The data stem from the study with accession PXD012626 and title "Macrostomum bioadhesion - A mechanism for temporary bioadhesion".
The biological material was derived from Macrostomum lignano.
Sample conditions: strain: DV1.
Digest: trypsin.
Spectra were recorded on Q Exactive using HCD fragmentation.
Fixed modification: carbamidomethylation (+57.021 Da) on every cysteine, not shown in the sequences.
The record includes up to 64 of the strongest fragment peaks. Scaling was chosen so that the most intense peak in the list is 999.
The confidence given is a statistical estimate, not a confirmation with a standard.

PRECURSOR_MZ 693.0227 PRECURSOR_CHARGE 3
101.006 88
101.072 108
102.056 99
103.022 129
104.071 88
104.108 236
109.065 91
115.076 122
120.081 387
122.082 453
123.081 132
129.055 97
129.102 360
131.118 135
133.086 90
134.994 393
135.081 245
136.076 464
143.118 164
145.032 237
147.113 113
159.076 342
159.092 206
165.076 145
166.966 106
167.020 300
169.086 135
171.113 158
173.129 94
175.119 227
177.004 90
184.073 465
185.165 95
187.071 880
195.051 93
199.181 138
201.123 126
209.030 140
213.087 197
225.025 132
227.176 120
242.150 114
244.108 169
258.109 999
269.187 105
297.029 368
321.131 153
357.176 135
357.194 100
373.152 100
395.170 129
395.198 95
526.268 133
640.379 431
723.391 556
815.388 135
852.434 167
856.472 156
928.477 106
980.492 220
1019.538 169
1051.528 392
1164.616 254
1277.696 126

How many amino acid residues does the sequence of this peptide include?
The peptide is 19 residues long.

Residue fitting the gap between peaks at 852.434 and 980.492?
For a gap of 128.058, the match is glutamine (Q), with residue mass 128.059.

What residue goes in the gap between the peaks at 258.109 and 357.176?
Gap: 99.067 | Match: valine (V) | Residue mass: 99.068

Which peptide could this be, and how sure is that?
DAAVAEGWLLAQEPHLNSR, very high, 99%

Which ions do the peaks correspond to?
b3 (258.109), b2 (187.071), y6 (723.391), y9 (1051.528), a2 (159.076), y10 (1164.616), y1 (175.119), y8 (980.492), imm(W) (159.092), y7 (852.434), b4 (357.176), y9(2+) (526.268), y11 (1277.696), int(AAV) (242.150), imm(Q) (101.072), int(EGW) (373.152), int(GWL) (357.194), imm(E) (102.056)

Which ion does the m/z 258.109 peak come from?
Peak m/z 258.109 -> b3: the first 3 residues (DAA), charge 1+.

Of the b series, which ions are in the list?
b2, b3 and b4.

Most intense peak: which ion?
The signal at m/z 258.109 is annotated b3: the first 3 residues (DAA), charge 1+.